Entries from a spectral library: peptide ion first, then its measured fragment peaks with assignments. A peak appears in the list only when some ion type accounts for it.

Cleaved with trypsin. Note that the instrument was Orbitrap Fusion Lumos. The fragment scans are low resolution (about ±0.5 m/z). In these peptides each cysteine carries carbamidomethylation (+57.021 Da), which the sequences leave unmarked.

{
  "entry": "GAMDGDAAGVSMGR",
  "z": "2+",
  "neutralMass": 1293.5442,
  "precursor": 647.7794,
  "mz": [215.18,260.17,363.27,375.24,450.31,529.26,547.23,549.31,589.39,600.29,606.38,618.25,638.67,671.30,677.38,689.32,728.26,746.43,748.40,863.46,920.44,1017.45,1035.49,1166.52],
  "height": [46,43,48,55,316,59,53,107,50,62,698,49,96,47,635,59,48,67,591,301,779,119,999,138],
  "assignment": ["y2-NH3","b3","y3","b4","y4","b6-H2O","b6","y5","y6-NH3","b7-H2O","y6","b7","precursor-H2O++","b8-H2O","y7","b8","b9-H2O","b9","y8","y9","y10","y11-H2O","y11","y12"]
}
P(correct): 99%